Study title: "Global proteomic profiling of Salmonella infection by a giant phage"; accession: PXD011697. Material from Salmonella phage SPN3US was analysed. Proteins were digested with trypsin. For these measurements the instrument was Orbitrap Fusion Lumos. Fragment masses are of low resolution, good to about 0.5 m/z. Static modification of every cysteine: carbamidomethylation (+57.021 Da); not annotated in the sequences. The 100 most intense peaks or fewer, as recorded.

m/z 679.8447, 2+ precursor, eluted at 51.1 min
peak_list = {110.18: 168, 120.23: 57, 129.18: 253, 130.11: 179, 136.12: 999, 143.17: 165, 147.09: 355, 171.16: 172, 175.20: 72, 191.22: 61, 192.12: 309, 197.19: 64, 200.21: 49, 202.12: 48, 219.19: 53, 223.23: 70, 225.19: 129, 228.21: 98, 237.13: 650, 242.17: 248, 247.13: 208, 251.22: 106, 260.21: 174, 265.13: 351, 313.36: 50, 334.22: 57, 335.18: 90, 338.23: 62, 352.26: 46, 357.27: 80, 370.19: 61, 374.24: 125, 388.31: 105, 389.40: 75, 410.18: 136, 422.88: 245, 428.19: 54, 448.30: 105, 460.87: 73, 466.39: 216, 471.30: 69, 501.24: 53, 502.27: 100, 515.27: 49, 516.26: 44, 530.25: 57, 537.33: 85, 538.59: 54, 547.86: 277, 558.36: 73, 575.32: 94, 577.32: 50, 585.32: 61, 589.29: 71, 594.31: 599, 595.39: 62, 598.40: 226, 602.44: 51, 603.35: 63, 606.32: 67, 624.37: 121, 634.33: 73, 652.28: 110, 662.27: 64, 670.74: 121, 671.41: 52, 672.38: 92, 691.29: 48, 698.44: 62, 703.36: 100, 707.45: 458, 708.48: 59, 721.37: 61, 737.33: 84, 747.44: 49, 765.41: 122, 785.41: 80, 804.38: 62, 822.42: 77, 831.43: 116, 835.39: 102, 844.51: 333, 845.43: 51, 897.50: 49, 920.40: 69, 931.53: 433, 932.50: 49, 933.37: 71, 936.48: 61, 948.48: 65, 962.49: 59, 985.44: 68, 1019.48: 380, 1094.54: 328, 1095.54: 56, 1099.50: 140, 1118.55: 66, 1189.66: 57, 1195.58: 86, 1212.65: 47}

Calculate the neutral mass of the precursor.
1357.675 Da; that is (m/z − 1.00728) times 2.

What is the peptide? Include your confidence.
YTYSHLGYNLK
Certainty: 99%

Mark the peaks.
* 110.18 = imm(H)
* 129.18 = y1-H2O
* 147.09 = y1
* 237.13 = a2
* 242.17 = y2-H2O
* 247.13 = b2-H2O
* 260.21 = y2
* 265.13 = b2
* 357.27 = y3-NH3
* 374.24 = y3
* 410.18 = b3-H2O
* 422.88 = y7^2
* 428.19 = b3
* 466.39 = y8^2
* 515.27 = b4
* 537.33 = y4
* 547.86 = y9^2
* 577.32 = y5-NH3
* 594.31 = y5
* 595.39 = y5+i
* 634.33 = b5-H2O
* 652.28 = b5
* 670.74 = p-H2O^2
* 707.45 = y6
* 708.48 = y6+i
* 737.33 = a6
* 747.44 = b6-H2O
* 765.41 = b6
* 804.38 = b7-H2O
* 822.42 = b7
* 844.51 = y7
* 845.43 = y7+i
* 931.53 = y8
* 932.50 = y8+i
* 985.44 = b8
* 1094.54 = y9
* 1095.54 = y9+i
* 1099.50 = b9
* 1195.58 = y10 or b10-NH3
* 1212.65 = b10

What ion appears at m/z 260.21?
The identity of the m/z 260.21 peak is y2: the last 2 residues (LK), charge 1+.